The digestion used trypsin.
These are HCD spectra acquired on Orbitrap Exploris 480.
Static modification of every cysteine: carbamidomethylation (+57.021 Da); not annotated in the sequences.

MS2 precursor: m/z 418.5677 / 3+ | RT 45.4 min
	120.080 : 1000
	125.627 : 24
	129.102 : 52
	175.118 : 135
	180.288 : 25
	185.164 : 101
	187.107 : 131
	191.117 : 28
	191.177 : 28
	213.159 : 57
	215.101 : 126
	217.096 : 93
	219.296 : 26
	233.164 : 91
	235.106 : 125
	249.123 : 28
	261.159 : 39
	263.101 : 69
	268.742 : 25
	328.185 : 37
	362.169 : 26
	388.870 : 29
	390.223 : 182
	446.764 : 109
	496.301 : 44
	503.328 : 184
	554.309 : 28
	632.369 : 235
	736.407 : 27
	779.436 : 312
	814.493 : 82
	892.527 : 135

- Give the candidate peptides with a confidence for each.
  {"FDVLFESLKR": "very high"}

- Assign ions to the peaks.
  120.080 = immonium F, 175.118 = y1, 185.164 = int VL-CO, 187.107 = int DV-CO, 213.159 = int VL, 215.101 = int DV, 233.164 = int LF-CO, 235.106 = a2, 261.159 = int LF, 263.101 = b2, 328.185 = int DVL, 362.169 = b3, 390.223 = y6++, 446.764 = y7++, 496.301 = y8++, 503.328 = y4, 632.369 = y5, 779.436 = y6, 892.527 = y7

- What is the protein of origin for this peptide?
  Insulin-degrading enzyme (CELE_F44E7.4, O16249), residues 700 to 709.